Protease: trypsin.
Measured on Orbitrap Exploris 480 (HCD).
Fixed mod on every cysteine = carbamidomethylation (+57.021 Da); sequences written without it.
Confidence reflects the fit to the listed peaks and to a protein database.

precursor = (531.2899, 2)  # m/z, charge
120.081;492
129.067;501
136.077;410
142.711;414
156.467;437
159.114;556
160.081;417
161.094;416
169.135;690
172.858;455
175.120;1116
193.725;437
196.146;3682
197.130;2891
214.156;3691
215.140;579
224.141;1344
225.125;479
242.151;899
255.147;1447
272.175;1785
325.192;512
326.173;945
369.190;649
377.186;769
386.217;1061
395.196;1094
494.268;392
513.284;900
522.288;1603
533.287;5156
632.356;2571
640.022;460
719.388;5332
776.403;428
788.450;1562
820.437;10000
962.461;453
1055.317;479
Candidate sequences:
1) QLTSVFNPR, almost certain
Mods: none
Elemental formula: C47H76N14O14
Calculated mass: 1060.5665 Da
Precursor error: -1.2 ppm
Bonds covered: 7 of 8
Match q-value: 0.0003
Cleavage: one end was not made by the enzyme
Ions assigned:
- 820.437: y7
- 719.388: y6
- 533.287: y4
- 214.156: a2
- 197.130: int LT-18
- 632.356: y5
- 272.175: y2
- 522.288: precursor-18(2+)
- 255.147: y2-17
- 224.141: b2-18
- 175.120: y1
- 386.217: y3
- 326.173: b3-17
- 242.151: b2
- 369.190: y3-17
- 215.140: int LT
- 325.192: b3-18
- 120.081: F immonium
- 225.125: b2-17